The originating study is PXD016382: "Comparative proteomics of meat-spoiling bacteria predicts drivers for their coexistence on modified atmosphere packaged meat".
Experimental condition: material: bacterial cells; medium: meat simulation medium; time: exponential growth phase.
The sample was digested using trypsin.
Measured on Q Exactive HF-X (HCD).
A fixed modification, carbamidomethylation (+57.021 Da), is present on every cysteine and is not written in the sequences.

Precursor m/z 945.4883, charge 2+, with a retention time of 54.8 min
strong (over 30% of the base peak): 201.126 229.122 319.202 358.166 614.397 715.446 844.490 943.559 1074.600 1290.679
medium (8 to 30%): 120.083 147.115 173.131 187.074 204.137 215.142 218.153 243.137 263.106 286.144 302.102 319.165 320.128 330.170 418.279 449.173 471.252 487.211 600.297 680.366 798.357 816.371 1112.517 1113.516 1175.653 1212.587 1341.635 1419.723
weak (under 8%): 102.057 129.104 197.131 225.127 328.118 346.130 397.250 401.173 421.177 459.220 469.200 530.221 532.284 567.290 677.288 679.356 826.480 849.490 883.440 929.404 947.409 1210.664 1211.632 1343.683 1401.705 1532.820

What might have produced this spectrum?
{"DLELEDTMVETPVVTAK": "99%"}

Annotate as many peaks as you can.
| m/z | ion |
|---|---|
| 102.057 | imm. E |
| 129.104 | y1-18 |
| 147.115 | y1 |
| 197.131 | int(PV) |
| 201.126 | a2 |
| 215.142 | int(LE-28) |
| 218.153 | y2 |
| 225.127 | int(LE-18) |
| 229.122 | b2 |
| 243.137 | int(LE) |
| 319.202 | y3 |
| 328.118 | int(EDT-18) |
| 330.170 | a3 |
| 346.130 | int(EDT) |
| 358.166 | b3 |
| 397.250 | int(TPVV) |
| 471.252 | b4 |
| 487.211 | int(ELED) |
| 600.297 | b5 |
| 614.397 | y6 |
| 715.446 | y7 |
| 798.357 | b7-18 |
| 816.371 | b7 |
| 826.480 | y8-18 |
| 844.490 | y8 |
| 929.404 | b8-18 |
| 943.559 | y9 |
| 947.409 | b8 |
| 1074.600 | y10 |
| 1175.653 | y11 |
| 1290.679 | y12 |
| 1401.705 | y13-18 |
| 1419.723 | y13 |
| 1532.820 | y14 |

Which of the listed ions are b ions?
b2, b3, b4, b5, b7 and b8.

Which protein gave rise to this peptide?
Uracil phosphoribosyltransferase (upp, A0A2X0SG18, Brochothrix thermosphacta), residues 49 to 65.

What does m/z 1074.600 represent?
The peak at m/z 1074.600 belongs to y10, i.e. the last 10 residues (MVETPVVTAK), charge 1+.